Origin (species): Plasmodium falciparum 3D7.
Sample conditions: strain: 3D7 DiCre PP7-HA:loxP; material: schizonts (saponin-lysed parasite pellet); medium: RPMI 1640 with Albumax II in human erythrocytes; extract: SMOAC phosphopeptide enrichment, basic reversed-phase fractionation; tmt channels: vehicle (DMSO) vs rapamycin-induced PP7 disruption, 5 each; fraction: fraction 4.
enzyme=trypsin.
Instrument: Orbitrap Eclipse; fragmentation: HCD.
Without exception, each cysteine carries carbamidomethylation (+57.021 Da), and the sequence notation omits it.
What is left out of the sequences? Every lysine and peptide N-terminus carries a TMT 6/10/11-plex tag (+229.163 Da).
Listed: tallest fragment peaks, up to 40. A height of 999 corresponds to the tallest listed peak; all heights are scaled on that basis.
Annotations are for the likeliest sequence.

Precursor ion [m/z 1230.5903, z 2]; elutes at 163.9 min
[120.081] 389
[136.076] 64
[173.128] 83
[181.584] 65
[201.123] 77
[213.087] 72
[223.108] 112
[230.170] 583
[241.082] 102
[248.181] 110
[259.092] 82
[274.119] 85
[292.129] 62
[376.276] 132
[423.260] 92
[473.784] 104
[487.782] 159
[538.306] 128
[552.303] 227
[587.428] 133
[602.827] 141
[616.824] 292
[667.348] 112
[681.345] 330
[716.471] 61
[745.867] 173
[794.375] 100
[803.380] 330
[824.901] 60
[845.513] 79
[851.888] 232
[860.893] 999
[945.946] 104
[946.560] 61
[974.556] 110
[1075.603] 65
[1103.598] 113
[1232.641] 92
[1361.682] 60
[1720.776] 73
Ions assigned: y2 (223.108); b1 (587.428); b2 (716.471); b3 (845.513); b4 (974.556); b5 (1103.598); b6 (1232.641); b7 (1361.682); b8^2 (745.867); b9^2 (803.380); b10 (1720.776); b10^2 (860.893); b12^2 (945.946); b9-H2O^2 (794.375); b10-H2O^2 (851.888); a4 (946.560); a5 (1075.603); int SL-CO (173.128); int SL (201.123); int EE-H2O (241.082); int EE (259.092); int GFS-H2O (274.119); int GFS (292.129); imm. F (120.081); cleaved tag (230.170)
Interpretation: KEEEEEEEDDLGFSLFG
Chance of being right: 99%
Elemental formula: C102[13C]8H164N20[15N]2O41 | Error: +1.1 ppm | Backbone bonds with an ion: 12 of 16 | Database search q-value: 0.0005 | Protein: Large ribosomal subunit protein P2 (MAL3P3.19, O00806) | Location: 96-112 | Species: Plasmodium falciparum | Measured neutral mass: 2459.166 Da | Residues whose order the peaks leave open: L11-G12, F13-L15, F16-G17